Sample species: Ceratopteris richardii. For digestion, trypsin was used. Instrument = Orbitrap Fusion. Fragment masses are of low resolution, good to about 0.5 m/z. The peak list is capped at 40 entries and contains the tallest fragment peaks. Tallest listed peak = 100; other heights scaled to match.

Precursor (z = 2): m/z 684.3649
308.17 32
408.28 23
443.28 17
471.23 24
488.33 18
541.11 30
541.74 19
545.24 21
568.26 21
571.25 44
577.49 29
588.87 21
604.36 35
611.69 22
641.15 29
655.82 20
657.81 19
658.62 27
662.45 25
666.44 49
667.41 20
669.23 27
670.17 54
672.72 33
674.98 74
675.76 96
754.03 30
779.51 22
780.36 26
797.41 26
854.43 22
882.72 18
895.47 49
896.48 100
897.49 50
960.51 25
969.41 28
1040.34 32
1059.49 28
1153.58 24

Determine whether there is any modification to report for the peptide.
Yes, this peptide carries carbamidomethylation on C11.

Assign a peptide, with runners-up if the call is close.
1) LTLADALVYTC[+57.0215]K [0.99]

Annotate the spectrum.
{"408.28": "y3", "571.25": "y4", "670.17": "y5", "854.43": "y7", "969.41": "y8", "1040.34": "y9", "1153.58": "y10", "577.49": "y10(2+)", "797.41": "b8", "960.51": "b9", "779.51": "b8-H2O", "568.26": "y10-H2O(2+) or b6-NH3", "675.76": "p-H2O(2+)"}

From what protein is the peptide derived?
Cytosol aminopeptidase domain-containing protein (KP509_25G052500, A0A8T2RS95), residues 380 to 391.

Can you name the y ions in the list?
y3, y4, y5, y7, y8, y9 and y10.